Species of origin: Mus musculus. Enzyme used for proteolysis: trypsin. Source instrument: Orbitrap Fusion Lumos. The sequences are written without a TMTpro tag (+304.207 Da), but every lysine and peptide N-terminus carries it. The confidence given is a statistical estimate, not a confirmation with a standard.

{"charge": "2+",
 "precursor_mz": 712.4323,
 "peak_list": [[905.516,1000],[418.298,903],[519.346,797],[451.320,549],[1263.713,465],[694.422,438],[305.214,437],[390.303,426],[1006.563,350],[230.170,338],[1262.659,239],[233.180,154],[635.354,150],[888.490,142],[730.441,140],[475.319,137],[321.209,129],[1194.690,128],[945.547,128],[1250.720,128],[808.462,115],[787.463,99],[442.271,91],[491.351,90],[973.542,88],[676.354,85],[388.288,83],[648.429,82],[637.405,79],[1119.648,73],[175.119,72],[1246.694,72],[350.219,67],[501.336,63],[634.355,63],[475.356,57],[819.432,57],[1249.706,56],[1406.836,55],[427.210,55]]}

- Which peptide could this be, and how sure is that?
  LTPNGWK, almost certain

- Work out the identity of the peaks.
  451.320 [y(1)], 637.405 [y(2)], 694.422 [y(3)], 808.462 [y(4)], 905.516 [y(5)], 1006.563 [y(6)], 418.298 [b(1)], 519.346 [b(2)], 730.441 [b(4)], 787.463 [b(5)], 973.542 [b(6)], 888.490 [y(5)-NH3], 501.336 [b(2)-H2O], 390.303 [a(1)], 491.351 [a(2)], 945.547 [a(6)], 305.214 [tag ion]

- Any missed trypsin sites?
  No site was missed.

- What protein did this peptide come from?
  2,4-dienoyl-CoA reductase [(3E)-enoyl-CoA-producing], mitochondrial (Decr1, Q9CQ62), residues 156 to 162.

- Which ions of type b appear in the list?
  b1, b2, b4, b5 and b6.

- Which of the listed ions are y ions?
  y1, y2, y3, y4, y5 and y6.